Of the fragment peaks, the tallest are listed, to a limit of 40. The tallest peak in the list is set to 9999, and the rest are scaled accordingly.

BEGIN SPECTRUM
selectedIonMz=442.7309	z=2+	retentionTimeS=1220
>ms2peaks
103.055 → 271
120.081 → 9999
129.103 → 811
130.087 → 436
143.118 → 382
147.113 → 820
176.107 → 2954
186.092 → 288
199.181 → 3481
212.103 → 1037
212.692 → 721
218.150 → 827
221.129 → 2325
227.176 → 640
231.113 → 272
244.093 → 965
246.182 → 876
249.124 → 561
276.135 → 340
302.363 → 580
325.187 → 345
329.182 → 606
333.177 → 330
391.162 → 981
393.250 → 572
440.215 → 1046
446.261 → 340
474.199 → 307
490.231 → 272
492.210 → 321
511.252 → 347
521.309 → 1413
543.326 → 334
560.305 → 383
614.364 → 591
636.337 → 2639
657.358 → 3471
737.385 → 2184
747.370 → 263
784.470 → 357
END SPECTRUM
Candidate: FTDGAFVK
How sure: 99%
PTMs: none; Bond coverage: 6 of 7; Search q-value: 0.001; Order not shown by the fragments: G4-A5
Peak identities: 120.081 is immonium F, 129.103 is y1-18, 130.087 is y1-17, 147.113 is y1, 221.129 is a2, 231.113 is b2-18, 244.093 is int. DGA, 246.182 is y2, 249.124 is b2, 276.135 is int. GAF, 391.162 is int. DGAF, 393.250 is y3, 474.199 is b5-18, 492.210 is b5, 521.309 is y5, 636.337 is y6, 737.385 is y7

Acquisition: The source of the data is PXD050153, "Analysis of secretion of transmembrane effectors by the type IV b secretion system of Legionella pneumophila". organism=Legionella pneumophila. Proteolytic enzyme: trypsin. For these measurements the instrument was Q Exactive and fragmentation was done by HCD.